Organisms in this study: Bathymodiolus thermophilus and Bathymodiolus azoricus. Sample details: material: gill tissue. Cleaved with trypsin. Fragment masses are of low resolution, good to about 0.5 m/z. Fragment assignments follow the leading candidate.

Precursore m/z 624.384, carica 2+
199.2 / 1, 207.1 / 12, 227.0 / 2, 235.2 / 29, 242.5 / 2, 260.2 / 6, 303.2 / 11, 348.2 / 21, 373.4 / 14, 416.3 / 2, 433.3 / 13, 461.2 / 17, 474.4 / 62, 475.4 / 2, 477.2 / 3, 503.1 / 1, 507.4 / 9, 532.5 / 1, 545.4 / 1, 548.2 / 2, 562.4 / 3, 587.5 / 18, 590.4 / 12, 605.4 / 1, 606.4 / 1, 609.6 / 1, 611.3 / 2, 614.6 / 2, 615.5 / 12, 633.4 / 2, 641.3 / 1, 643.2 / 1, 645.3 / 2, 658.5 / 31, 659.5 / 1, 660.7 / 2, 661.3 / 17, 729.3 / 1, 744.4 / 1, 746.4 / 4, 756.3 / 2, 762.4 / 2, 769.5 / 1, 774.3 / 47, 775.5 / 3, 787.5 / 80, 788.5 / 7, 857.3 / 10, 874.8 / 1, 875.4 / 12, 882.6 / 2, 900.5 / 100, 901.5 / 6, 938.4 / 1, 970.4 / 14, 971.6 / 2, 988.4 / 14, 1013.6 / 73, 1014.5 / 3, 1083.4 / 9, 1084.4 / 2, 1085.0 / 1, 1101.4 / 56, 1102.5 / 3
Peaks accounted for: 900.5 [y8]; 787.5 [y7]; 1013.6 [y9]; 474.4 [y4]; 1101.4 [b10]; 774.3 [b7]; 658.5 [y6]; 235.2 [b2]; 348.2 [b3]; 587.5 [y5]; 661.3 [b6]; 461.2 [b4]; 970.4 [b9-H2O]; 373.4 [y3]; 988.4 [b9]; 433.3 [a4]; 207.1 [a2]; 615.5 [p-H2O++]; 590.4 [b5]; 875.4 [b8]; 857.3 [b8-H2O]; 507.4 [y9++]; 788.5 [y7 isotope]; 260.2 [y2]; 901.5 [y8 isotope]; 746.4 [a7]; 1014.5 [y9 isotope]; 775.5 [b7 isotope]; 1102.5 [b10 isotope]; 562.4 [a5]; 475.4 [y4 isotope]; 971.6 [b9-H2O isotope]; 659.5 [y6 isotope]
Candidate sequences:
1) YAIIEALTLLK 99%
Mods: none
Calculated monoisotopic mass: 1246.7537 Da
Share of listed intensity explained: 91%
Cleavages seen: 9 of 10
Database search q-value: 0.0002
Residues the ladder does not order: Y1-A2